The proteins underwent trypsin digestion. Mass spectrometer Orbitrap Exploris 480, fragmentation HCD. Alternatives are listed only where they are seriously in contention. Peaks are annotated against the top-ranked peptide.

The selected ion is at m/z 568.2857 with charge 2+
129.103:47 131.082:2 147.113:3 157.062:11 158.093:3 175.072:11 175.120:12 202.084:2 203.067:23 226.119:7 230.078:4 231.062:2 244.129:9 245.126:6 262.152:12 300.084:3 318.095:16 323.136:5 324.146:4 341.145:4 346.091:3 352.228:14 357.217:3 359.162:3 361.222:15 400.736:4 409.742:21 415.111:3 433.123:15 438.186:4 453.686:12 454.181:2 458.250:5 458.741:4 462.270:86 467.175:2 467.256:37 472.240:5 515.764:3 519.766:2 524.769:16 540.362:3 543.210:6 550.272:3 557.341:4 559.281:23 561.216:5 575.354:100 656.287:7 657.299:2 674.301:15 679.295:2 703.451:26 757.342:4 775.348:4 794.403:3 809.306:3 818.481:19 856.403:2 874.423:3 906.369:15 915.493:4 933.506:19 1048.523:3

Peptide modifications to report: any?
Nope.

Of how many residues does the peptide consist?
Length: 10 residues.

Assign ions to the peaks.
- 175.12: y1+
- 262.15: y2+
- 361.22: y3+
- 462.27: y4+
- 575.35: y5+
- 703.45: y6+
- 352.23: y6++
- 818.48: y7+
- 409.74: y7++
- 933.51: y8+
- 467.26: y8++
- 1048.52: y9+
- 524.77: y9++
- 203.07: b2+
- 318.10: b3+
- 433.12: b4+
- 561.22: b5+
- 674.30: b6+
- 775.35: b7+
- 874.42: b8+
- 158.09: y1-NH3+
- 245.13: y2-NH3+
- 557.34: y5-H2O+
- 400.74: y7-H2O++
- 915.49: y8-H2O+
- 458.25: y8-H2O++
- 458.74: y8-NH3++
- 515.76: y9-H2O++
- 300.08: b3-H2O+
- 415.11: b4-H2O+
- 543.21: b5-H2O+
- 656.29: b6-H2O+
- 757.34: b7-H2O+
- 856.40: b8-H2O+
- 175.07: a2+
- 559.28: p-H2O++
- 231.06: DD internal
- 244.13: DK internal
- 346.09: DDD internal
- 357.22: DKL internal
- 472.24: DDKL internal

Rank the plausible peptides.
SDDDKLTVSR (secure)

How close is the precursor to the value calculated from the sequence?
The m/z calculates to 568.2831, so the error is +4.5 ppm.

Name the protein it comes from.
ATP synthase subunit beta (atpD, A0A4P6I4U9, Solidesulfovibrio carbinolicus), residues 394 to 403.

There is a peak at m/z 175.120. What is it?
m/z 175.120 = y1+; the last residue (R), charge 1+.